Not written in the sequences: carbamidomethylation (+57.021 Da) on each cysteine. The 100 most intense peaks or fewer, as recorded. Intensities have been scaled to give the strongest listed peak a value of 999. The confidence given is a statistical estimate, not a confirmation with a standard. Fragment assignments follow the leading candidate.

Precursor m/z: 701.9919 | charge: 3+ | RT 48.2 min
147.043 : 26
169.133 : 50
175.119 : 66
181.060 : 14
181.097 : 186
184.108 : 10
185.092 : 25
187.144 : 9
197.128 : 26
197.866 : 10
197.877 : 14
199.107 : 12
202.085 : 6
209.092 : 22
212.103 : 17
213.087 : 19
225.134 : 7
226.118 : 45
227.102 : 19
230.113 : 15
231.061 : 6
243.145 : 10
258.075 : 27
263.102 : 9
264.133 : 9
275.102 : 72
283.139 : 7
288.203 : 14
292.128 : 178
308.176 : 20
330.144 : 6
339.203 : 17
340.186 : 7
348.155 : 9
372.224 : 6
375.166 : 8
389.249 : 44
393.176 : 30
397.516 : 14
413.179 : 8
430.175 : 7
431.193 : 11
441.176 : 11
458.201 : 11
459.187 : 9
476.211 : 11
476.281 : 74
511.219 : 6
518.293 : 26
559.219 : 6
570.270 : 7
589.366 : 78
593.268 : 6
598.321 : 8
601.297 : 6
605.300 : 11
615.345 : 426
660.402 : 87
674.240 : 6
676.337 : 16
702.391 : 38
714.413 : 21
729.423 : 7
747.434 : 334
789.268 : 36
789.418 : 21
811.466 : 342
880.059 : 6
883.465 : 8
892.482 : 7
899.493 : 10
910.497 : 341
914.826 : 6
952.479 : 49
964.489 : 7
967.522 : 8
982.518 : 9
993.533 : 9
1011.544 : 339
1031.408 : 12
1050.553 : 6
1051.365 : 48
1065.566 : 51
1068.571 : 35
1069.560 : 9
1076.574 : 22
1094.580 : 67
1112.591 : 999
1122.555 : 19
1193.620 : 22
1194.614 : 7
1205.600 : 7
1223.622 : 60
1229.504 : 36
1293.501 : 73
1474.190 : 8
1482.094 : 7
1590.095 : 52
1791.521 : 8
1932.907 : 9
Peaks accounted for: y1 = 175.12 | y3 = 389.25 | y4 = 518.29 | y5 = 615.35 | y5^2+ = 308.18 | y6 = 714.41 | y7 = 811.47 | b2 = 243.15 | b9 = 1031.41 | b11 = 1293.50 | y3-NH3 = 372.22 | y5-NH3 = 598.32 | b2-H2O = 225.13 | b2-NH3 = 226.12 | b11-CH4SO = 1229.50 | internal PNA = 283.14 | internal PEI = 340.19 | internal PNAM(ox) = 430.18 | internal PNAM(ox)E = 559.22 | internal PNAM(ox)ED = 674.24
Peptide call: NKPNAM(ox)EDDFDPVPEITR, very likely, 90%
Theoretical neutral mass: 2102.9579 Da
Error: -1.9 ppm
Matched intensity: 23%
Cleavages seen: 8 of 17
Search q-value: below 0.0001
Species: Schistosoma mansoni
Order not shown by the fragments: N1-K2, P3-D9, F10-D11, I16-T17
Looks chimeric with: YQTTYSALSTLR, 2+, precursor 702.36. Ions: y2 = 288.20 | b2 = 292.13 | b3 = 393.18 | y4 = 476.28 | y5 = 589.37 | y6 = 660.40 | y7 = 747.43 | y8 = 910.50 | y9 = 1011.54 | y10 = 1112.59

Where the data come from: Species sampled: Schistosoma mansoni. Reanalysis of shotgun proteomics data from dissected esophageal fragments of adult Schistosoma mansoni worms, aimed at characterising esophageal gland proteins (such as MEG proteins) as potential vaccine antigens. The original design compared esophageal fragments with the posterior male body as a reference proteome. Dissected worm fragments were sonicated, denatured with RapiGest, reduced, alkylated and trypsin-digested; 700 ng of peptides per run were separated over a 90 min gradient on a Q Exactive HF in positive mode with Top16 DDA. The sample: material: esophageal fragment of adult worm; time: adult, 45 days after mouse infection. Proteins were cut into peptides with trypsin. Instrument for these spectra: Q Exactive HF.